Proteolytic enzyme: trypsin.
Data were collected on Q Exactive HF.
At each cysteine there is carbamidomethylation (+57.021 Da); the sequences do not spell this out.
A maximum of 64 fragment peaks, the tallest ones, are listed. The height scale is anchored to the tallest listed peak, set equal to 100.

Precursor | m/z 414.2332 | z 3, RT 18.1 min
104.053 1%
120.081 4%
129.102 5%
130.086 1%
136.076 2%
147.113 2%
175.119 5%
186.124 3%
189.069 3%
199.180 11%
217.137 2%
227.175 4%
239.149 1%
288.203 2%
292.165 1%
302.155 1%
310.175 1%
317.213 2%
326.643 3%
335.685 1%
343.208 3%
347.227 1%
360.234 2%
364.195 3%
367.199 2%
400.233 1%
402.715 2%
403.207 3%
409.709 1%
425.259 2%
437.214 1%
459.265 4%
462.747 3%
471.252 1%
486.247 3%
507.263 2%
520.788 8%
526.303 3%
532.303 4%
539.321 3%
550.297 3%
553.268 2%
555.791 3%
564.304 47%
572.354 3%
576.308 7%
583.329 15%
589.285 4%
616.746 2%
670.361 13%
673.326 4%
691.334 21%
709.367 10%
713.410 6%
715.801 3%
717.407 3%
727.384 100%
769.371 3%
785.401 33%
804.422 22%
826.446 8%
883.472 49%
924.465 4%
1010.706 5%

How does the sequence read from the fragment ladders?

The precursor is at m/z 414.2332, its charge is 3+, and its neutral mass is 1239.678 Da.

y series, read from the C-terminus, beginning at water plus a proton (19.018):
y1 175.119: +156.101 = R
y2 288.203: +113.084 = L/I
y3 425.259: +137.056 = H
y4 526.303: +101.044 = T
y5 583.329: +57.026 = G
y6 670.361: +87.032 = S
y7 727.384: +57.023 = G
y8 826.446: +99.062 = V
y9 883.472: +57.026 = G
Final y -> MH+: 357.21 = a gap, left open

Combined: (357.21 Da)GVGSGTHLR. These steps give only the mass of each gap. L stands for leucine or isoleucine, which have the same mass.

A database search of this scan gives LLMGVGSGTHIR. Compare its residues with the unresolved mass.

Gap 357.21 -> LLM (357.209)
Its calculated mass is 1239.676 Da, and the precursor gives 1239.678.

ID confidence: very strong
Ions assigned: 175.119 y1, 288.203 y2, 425.259 y3, 526.303 y4, 583.329 y5, 292.165 y5²⁺, 670.361 y6, 335.685 y6²⁺, 727.384 y7, 364.195 y7²⁺, 826.446 y8, 883.472 y9, 564.304 y11²⁺, 227.175 b2, 709.367 y7-H2O, 555.791 y11-NH3²⁺, 199.180 a2, 189.069 int. MG, 302.155 int. LMG, 104.053 immonium M